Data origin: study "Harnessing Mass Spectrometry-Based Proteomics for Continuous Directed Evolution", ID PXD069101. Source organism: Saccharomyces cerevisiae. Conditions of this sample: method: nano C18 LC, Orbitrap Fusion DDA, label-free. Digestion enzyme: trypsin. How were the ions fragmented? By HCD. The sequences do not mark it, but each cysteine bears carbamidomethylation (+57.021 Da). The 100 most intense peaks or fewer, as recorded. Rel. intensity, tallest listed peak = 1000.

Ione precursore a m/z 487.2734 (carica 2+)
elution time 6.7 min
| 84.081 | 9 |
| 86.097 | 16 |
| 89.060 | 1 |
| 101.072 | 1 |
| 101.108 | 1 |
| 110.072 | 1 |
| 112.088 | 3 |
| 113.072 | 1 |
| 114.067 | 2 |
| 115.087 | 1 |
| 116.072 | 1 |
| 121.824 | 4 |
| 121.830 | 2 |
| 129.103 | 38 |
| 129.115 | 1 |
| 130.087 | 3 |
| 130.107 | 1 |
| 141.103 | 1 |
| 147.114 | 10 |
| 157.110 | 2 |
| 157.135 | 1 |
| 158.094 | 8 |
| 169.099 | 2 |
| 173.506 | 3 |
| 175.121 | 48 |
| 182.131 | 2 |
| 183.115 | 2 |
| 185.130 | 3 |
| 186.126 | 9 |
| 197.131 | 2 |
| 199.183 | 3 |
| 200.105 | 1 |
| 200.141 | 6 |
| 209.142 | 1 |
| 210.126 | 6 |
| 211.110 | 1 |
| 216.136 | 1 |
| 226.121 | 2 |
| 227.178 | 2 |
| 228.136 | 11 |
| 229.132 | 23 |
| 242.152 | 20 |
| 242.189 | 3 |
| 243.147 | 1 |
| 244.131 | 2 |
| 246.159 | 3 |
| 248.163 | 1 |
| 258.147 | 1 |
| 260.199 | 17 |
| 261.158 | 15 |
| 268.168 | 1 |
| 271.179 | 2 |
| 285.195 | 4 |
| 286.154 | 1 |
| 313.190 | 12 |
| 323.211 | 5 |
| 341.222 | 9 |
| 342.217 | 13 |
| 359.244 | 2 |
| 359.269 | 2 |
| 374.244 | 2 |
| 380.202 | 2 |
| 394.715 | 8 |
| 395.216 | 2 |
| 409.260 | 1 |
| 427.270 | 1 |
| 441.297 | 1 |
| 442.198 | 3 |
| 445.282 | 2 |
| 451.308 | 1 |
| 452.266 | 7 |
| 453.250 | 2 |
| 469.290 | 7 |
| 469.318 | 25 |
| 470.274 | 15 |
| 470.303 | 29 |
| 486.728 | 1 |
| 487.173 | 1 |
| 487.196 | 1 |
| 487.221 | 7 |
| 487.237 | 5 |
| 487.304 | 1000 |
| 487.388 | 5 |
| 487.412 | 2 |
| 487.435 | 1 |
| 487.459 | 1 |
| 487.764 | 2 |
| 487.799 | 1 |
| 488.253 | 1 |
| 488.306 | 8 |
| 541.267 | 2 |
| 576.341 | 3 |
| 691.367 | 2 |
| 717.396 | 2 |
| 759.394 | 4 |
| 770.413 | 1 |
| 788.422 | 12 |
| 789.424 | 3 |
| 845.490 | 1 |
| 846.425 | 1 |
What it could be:
1. GKPDTQVTK	0.90
Chemical formula: C41H72N12O15; Theoretical neutral mass: 972.5240 Da; Intensity explained: 7%; Cleavages seen: 5 of 8; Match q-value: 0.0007; From protein: Acetyl-CoA acetyltransferase (ERG10, P41338); Residues: 212-220; Species: Saccharomyces cerevisiae; Precursor neutral mass: 972.532 Da; Residues the ladder does not order: G1-K2, T5-V7
Interpreted peaks:
84.081	Imm-K-NH3
101.072	Imm-Q
101.108	Imm-K
129.103	y1-H2O
130.087	y1-NH3
130.107	y1-H2O isotope
147.114	y1
169.099	b2-NH3
186.126	b2
248.163	y2
394.715	y7 2+
395.216	y7 2+ isotope
576.341	y5
691.367	y6
770.413	y7-H2O
788.422	y7
789.424	y7 isotope